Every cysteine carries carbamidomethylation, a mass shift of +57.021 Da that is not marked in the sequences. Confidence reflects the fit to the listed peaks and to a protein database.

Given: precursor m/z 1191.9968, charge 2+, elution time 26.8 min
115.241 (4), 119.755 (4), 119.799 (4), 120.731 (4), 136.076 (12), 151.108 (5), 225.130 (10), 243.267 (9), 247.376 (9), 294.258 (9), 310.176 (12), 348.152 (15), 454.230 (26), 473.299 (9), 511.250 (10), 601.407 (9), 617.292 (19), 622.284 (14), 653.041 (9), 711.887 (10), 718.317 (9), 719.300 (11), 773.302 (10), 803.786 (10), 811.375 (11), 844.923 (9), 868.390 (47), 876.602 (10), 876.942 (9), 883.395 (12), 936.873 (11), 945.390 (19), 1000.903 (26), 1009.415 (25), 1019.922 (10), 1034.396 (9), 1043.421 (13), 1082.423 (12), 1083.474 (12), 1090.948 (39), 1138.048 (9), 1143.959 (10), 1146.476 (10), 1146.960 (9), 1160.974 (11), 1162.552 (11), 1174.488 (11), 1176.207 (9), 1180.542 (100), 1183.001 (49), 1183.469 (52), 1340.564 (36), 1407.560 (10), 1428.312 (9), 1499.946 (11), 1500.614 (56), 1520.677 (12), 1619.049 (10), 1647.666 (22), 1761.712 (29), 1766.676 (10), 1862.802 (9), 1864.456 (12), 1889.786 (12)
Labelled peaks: immonium Y 136.076, y2 310.176, b3-18 348.152, y4 454.230, y5 617.292, b5 622.284, b6-18 718.317, b6-17 719.300, y7 811.375, y8 868.390, b7 883.395, y16-17(2+) 936.873, y16(2+) 945.390, y17-17(2+) 1000.903, y17(2+) 1009.415, b8 1043.421, y18-17(2+) 1082.423, y10 1083.474, y18(2+) 1090.948, y11 1180.542, precursor-18(2+) 1183.001, precursor-17(2+) 1183.469, y12 1340.564, y13 1500.614, y14 1647.666, y15 1761.712, b15 1766.676, y16 1889.786
Possible sequences:
1. TTYQQNFCCPSQGGHYGSYK 99%
Theoretical neutral mass: 2381.9794 Da
Matched intensity: 69%
Backbone bonds with an ion: 14 of 19
Neutral mass: 2381.979 Da

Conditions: How were the ions fragmented? By HCD. The sample consists of synthetic peptides.